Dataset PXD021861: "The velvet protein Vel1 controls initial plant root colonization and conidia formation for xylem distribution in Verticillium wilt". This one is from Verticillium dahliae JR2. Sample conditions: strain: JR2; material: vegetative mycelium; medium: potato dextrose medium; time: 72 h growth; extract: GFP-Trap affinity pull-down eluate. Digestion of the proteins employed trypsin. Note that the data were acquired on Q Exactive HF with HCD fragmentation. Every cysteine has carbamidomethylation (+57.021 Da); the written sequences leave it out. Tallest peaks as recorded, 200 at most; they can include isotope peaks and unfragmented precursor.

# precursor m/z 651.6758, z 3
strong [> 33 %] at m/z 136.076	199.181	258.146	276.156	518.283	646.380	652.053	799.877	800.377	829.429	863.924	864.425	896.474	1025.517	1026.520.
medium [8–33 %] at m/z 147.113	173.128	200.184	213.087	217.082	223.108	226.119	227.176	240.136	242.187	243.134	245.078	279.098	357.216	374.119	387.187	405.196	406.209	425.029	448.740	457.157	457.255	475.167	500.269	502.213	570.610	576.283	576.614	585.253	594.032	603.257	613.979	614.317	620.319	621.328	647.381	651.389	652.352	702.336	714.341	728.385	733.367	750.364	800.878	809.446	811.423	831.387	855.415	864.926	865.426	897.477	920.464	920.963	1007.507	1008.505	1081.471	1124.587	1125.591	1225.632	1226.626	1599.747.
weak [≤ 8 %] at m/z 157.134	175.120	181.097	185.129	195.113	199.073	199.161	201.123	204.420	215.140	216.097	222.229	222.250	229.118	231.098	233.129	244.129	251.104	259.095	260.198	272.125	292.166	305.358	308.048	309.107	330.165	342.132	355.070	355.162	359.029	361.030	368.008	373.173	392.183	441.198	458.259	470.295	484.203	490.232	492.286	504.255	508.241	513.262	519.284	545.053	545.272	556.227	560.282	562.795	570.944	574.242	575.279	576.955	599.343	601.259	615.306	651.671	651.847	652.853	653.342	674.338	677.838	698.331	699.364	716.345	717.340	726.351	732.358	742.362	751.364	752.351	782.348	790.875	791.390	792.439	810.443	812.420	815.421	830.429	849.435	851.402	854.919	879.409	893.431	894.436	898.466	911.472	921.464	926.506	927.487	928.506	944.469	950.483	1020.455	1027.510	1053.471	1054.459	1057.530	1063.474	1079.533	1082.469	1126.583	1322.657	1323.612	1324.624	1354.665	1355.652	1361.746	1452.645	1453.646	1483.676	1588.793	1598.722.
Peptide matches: {"ILKDEETVESYKIEEK": "99%"}
Mods: none
Formula: C86H141N19O32
Calculated monoisotopic mass: 1951.9990 Da
Intensity explained: 71%
Backbone bonds with an ion: 15 of 15
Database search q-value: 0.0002
Order not fixed by the main ion series: none
Annotated peaks: 136.076 [Y immonium] | 147.113 [y1] | 173.128 [internal TV-CO] | 199.073 [internal ES-H2O] | 199.181 [a2] | 200.184 [a2 M+1] | 201.123 [internal TV] | 213.087 [internal ET-H2O] | 215.140 [internal IE-CO] | 217.082 [internal ES] | 223.108 [internal SY-CO] | 227.176 [b2] | 229.118 [internal VE] | 231.098 [internal ET] | 242.187 [internal LK] | 243.134 [internal IE] | 244.129 [internal KD] | 245.078 [internal DE] | 251.104 [internal SY] | 258.146 [y2-H2O] | 259.095 [internal EE] | 276.156 [y2] | 292.166 [internal YK] | 330.165 [internal ETV] | 355.162 [internal KDE-H2O] | 357.216 [internal LKD] | 373.173 [internal KDE] | 374.119 [internal DEE] | 387.187 [y3-H2O] | 405.196 [y3] | 406.209 [b7-H2O^2+] | 448.740 [y7^2+] | 470.295 [b4] | 475.167 [internal DEET] | 492.286 [internal SYKI] | 500.269 [y4-H2O] | 502.213 [internal KDEE] | 504.255 [y8-H2O^2+] | 508.241 [internal ESYK] | 513.262 [y8^2+] | 518.283 [y4] | 519.284 [y4 M+1] | 562.795 [y9^2+] | 576.283 [y14^3+] | 576.614 [y14^3+ M+1] | 599.343 [b5] | 613.979 [y15^3+] | 614.317 [y15^3+ M+1] | 646.380 [y5] | 647.381 [y5 M+1] | 651.671 [precursor^3+] | 677.838 [y11^2+] | 728.385 [b6] | 733.367 [y12-H2O^2+] | 742.362 [y12^2+] | 790.875 [y13-H2O^2+] | 799.877 [y13^2+] | 800.377 [y13^2+ M+1] | 800.878 [y13^2+ M+2] | 809.446 [y6] | 810.443 [y6 M+1] | 811.423 [b7-H2O] | 812.420 [b7-H2O M+1] | 829.429 [b7] | 830.429 [b7 M+1] | 854.919 [y14-H2O^2+] | 855.415 [y14-NH3^2+] | 863.924 [y14^2+] | 864.425 [y14^2+ M+1] | 864.926 [y14^2+ M+2] | 865.426 [y14^2+ M+3] | 896.474 [y7] | 897.477 [y7 M+1] | 911.472 [b8-NH3] | 920.464 [y15^2+] | 920.963 [y15^2+ M+1] | 921.464 [y15^2+ M+2] | 928.506 [b8] | 1007.507 [y8-H2O] | 1008.505 [y8-H2O M+1] | 1025.517 [y8] | 1026.520 [y8 M+1] | 1057.530 [b9] | 1124.587 [y9] | 1125.591 [y9 M+1] | 1225.632 [y10] | 1226.626 [y10 M+1] | 1354.665 [y11]